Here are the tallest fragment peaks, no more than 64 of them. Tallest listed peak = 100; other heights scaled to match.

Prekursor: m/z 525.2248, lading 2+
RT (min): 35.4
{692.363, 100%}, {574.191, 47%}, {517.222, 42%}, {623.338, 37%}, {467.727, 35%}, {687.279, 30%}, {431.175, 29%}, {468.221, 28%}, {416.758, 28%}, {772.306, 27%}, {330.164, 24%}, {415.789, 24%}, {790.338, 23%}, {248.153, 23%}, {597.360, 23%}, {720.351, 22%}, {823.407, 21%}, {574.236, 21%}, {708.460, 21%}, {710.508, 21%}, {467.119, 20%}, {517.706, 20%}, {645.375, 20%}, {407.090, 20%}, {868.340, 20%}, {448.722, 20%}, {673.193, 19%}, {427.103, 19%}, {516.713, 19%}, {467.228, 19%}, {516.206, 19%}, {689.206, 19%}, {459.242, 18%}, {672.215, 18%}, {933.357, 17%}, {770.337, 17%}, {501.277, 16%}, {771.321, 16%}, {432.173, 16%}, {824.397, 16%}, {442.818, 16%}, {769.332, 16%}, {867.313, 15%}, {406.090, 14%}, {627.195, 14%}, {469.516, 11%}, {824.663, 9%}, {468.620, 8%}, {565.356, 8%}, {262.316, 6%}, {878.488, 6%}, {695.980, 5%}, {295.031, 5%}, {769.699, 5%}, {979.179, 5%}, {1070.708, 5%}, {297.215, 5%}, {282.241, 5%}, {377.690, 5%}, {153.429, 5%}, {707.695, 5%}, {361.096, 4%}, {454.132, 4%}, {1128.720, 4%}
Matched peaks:
y5	623.338
y6 +S(+79.97)	790.338
b3 +QMS(+79.97)	427.103
b5 +FD	689.206
y4-NH3	459.242
y6-H3PO4	692.363
y7-H3PO4	823.407
p-NH3++	516.713
int. DLT	330.164
Match: QMS(+79.97)FDLTK (prob. 0.90); else QMSFDLT(+79.97)K (prob. 0.05)
The doubt is over which residue is modified.
Mods: phosphorylation on S3 | Elemental formula: C42H69N10O17PS | Mass error: +4.8 ppm | Backbone bonds with an ion: 3 of 7 | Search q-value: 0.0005 | From protein: Kinase D-interacting substrate of 220 kDa (KIDINS220, Q9ULH0) | Organism: Homo sapiens | Neutral mass: 1048.435 Da

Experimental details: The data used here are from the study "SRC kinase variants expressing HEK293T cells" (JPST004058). The sample was taken from Homo sapiens. Sample conditions: strain: HEK293T; material: cell lysate; extract: TiO2 phosphopeptide enrichment. Digestion of the proteins employed trypsin.